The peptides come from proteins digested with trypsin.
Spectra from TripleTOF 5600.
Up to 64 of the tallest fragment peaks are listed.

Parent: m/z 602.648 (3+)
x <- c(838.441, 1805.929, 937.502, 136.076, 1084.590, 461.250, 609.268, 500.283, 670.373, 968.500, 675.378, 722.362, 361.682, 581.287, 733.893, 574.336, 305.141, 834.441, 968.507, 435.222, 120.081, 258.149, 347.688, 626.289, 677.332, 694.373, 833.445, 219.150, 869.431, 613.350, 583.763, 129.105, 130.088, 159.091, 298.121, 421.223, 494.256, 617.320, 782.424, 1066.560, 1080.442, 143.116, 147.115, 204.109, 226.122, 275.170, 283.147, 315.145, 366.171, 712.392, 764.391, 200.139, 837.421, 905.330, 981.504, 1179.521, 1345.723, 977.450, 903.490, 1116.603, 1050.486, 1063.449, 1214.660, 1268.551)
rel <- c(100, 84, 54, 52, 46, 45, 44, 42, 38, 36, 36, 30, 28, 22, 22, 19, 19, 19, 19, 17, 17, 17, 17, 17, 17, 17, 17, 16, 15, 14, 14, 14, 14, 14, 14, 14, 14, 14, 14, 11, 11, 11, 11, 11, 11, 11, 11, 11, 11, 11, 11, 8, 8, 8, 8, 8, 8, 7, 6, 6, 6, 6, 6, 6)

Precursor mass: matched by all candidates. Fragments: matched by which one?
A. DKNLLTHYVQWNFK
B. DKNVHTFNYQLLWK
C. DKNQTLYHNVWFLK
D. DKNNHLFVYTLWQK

Candidate D.

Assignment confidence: almost certain
What each peak is:
- 120.081: imm F
- 130.088: y1-NH3
- 136.076: imm Y
- 147.115: y1
- 159.091: imm W
- 226.122: b2-H2O
- 258.149: y2-NH3
- 275.170: y2
- 305.141: b5²⁺
- 315.145: internal WQ
- 361.682: b6²⁺
- 435.222: b7²⁺
- 461.250: y3
- 574.336: y4
- 609.268: b5
- 675.378: y5
- 722.362: b6
- 838.441: y6
- 869.431: b7
- 937.502: y7
- 968.500: b8
- 1066.560: y8-H2O
- 1084.590: y8
- 1805.929: precursor